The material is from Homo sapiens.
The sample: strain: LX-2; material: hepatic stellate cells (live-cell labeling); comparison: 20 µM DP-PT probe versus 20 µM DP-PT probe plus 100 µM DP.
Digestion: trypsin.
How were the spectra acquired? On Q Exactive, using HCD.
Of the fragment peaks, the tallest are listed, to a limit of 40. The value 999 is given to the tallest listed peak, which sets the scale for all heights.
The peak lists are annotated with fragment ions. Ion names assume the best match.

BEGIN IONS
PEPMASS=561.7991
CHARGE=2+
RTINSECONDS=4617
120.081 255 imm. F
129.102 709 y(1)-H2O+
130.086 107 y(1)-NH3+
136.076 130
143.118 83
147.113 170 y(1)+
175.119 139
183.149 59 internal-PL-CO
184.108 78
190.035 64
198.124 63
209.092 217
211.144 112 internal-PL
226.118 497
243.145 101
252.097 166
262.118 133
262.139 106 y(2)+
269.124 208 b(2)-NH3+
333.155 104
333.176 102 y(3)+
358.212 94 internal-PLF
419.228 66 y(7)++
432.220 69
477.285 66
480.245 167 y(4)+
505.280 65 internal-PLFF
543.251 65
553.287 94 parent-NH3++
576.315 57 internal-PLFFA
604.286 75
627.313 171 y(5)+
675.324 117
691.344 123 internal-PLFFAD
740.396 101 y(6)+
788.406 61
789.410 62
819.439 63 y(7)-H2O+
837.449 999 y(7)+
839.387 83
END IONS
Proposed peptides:
  [Carbamyl]-NKPLFFADK	0.80
  NK[Carbamyl]PLFFADK	0.05
Protein match: Annexin A6 (ANXA6, P08133)
Residues: 599-607
Observed mass: 1121.584 Da